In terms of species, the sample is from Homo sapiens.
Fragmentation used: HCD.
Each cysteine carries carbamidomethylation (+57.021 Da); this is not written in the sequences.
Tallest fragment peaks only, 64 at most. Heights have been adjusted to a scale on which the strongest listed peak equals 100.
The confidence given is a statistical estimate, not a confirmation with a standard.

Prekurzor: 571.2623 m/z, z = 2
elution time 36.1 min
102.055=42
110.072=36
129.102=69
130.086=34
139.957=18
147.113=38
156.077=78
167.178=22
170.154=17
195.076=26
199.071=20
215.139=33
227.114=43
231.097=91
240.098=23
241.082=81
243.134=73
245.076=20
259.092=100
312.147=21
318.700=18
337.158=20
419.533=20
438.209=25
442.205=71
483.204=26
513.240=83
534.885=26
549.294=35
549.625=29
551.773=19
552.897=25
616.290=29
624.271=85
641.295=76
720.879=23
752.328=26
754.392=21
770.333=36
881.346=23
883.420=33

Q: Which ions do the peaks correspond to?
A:
156.077	y1
227.114	y2
442.205	y4
513.240	y5
641.295	y6
770.333	y7
883.420	y8
259.092	b2
337.158	y3-18
624.271	y6-17
312.147	y6-18(2+)
752.328	y7-18
241.082	b2-18
483.204	b4-18
102.055	a1
231.097	a2
215.139	internal-EL-28
243.134	internal-EL
110.072	imm H

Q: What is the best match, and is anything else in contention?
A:
1. EELEQASQAH	0.99

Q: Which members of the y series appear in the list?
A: y1, y2, y4, y5, y6, y7 and y8.

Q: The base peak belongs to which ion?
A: The ion b2 gives the peak at m/z 259.092; it corresponds to the first 2 residues (EE), charge 1+.

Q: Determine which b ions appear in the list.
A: b2.

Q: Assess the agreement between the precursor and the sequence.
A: Against the calculated m/z of 571.2596, the error is +4.7 ppm.